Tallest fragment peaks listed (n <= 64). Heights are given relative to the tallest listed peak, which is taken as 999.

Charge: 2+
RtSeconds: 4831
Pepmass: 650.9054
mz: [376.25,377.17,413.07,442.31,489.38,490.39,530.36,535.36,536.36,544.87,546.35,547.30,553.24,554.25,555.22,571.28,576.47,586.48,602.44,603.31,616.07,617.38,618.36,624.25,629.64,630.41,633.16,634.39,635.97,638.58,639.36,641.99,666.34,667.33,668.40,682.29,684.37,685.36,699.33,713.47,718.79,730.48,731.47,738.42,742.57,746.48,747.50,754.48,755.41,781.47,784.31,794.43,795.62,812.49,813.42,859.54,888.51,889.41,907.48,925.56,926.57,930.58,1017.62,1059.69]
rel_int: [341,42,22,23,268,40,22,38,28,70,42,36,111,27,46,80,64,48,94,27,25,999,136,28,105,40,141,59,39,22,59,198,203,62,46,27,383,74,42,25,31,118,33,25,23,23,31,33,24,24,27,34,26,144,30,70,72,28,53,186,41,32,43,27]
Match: LVASAEQLLK[+229.1629]
Reliability: 0.99
PTMs: a TMT 6/10/11-plex tag on K10
Chemical formula: C56[13C]4H106N13[15N]O17
Precursor error: -0.2 ppm
Backbone bonds with an ion: 7 of 9
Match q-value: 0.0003
Species: Homo sapiens
Residues whose order the peaks leave open: L1-A3
Annotation: 376.25 (y(1)), 377.17 (y(1)+i), 442.31 (b(5)), 489.38 (y(2)), 490.39 (y(2)+i), 553.24 (b(6)-H2O), 554.25 (b(6)-H2O+i), 571.28 (b(6)), 602.44 (y(3)), 603.31 (y(3)+i), 641.99 (p-H2O²⁺), 682.29 (b(7)-NH3), 699.33 (b(7)), 713.47 (y(4)-NH3), 730.48 (y(4)), 731.47 (y(4)+i), 794.43 (b(8)-H2O), 812.49 (b(8)), 813.42 (b(8)+i), 859.54 (y(5)), 907.48 (b(9)-H2O), 925.56 (b(9)), 926.57 (b(9)+i), 930.58 (y(6)), 1017.62 (y(7))

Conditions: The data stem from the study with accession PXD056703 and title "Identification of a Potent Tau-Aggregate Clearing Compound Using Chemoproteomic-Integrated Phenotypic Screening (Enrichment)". Origin (species): Homo sapiens. Experimental condition: strain: SH-SY5Y; material: cell lysate; extract: streptavidin enrichment of probe-labelled proteins. The peptides come from proteins digested with trypsin. MS instrument: Orbitrap Fusion Lumos | fragmentation: CID. Fragments were measured at unit resolution, so match them within 0.5 m/z.